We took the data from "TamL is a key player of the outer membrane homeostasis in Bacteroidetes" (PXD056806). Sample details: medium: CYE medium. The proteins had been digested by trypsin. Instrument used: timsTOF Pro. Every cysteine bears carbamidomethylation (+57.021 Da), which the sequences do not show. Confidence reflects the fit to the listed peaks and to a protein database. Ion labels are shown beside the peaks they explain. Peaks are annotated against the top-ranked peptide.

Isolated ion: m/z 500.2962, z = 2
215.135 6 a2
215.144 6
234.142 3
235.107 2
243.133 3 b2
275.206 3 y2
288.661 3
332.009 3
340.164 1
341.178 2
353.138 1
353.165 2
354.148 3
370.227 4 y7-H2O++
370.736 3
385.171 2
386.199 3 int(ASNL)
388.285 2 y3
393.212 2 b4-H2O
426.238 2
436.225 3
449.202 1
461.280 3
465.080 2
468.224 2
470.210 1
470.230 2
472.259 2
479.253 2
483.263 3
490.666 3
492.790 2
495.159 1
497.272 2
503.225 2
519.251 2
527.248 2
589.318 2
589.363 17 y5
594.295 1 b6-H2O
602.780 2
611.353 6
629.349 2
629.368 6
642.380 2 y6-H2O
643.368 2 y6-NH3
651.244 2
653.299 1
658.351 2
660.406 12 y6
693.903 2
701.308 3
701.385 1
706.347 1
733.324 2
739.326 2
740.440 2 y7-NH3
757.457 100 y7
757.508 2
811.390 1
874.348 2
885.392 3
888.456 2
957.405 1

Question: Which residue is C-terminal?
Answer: Lysine, symbol K.

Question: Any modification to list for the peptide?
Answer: No, none to report.

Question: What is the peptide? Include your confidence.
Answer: EIPASNLKK
Reliability: high, 95%
Lower-ranked matches: none

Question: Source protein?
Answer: Small ribosomal subunit protein uS8 (rpsH, A5FN07), residues 25 to 33.